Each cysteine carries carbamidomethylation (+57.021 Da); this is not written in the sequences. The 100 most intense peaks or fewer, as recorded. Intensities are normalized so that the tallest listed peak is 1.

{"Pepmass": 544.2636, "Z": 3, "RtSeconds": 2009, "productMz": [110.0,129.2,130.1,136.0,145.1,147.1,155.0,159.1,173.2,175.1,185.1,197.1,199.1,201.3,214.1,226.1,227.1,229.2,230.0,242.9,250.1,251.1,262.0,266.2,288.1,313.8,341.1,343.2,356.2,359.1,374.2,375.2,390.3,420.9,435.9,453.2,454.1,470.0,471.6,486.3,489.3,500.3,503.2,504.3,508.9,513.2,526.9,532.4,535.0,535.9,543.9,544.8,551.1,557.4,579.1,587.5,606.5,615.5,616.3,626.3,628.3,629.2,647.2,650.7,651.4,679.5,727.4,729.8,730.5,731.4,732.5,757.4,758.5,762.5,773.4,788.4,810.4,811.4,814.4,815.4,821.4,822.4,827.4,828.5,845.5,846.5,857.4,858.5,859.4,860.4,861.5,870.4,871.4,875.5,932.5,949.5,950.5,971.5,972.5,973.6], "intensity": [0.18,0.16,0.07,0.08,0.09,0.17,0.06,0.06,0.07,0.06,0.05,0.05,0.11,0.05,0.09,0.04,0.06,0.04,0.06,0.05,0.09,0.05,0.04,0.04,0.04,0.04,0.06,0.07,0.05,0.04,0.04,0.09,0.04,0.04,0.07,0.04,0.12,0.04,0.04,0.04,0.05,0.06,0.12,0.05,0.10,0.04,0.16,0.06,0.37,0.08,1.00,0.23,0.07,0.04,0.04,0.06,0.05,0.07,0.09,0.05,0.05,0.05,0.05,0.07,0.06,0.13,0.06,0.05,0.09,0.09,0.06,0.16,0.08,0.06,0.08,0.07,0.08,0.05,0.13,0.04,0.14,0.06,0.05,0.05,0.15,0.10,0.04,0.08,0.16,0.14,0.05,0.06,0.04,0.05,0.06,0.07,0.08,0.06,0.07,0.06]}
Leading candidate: ATTGAEETLMHDQVK (confidence 99%)
Mods: none
Monoisotopic mass: 1629.7668 Da
Precursor error: +1.3 ppm
Share of listed intensity explained: 22%
Protein match: Dual E2 ubiquitin-conjugating enzyme/E3 ubiquitin-protein ligase BIRC6 (BIRC6, Q9NR09)
Organism: Homo sapiens
Neutral mass: 1629.769 Da
Order not fixed by the main ion series: A1-T2, Q13-V14
Peak annotations: imm H 110.0; y1-H2O 129.2; a2 145.1; y1 147.1; b2-H2O 155.0; b2 173.2; y3 374.2; y7++ 435.9; y8++ 486.3; y4 489.3; b10++ 503.2; y10++ 615.5; y5 626.3; b12++ 629.2; y11++ 650.7; y12++ 679.5; y13++ 729.8; y6 757.4; y6 13C 758.5; y7 870.4; y7 13C 871.4; y8 971.5

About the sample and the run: organism=Homo sapiens. The enzyme used for digestion was trypsin. MS/MS on Orbitrap Eclipse, fragmentation by HCD. Fragment masses are of low resolution, good to about 0.5 m/z.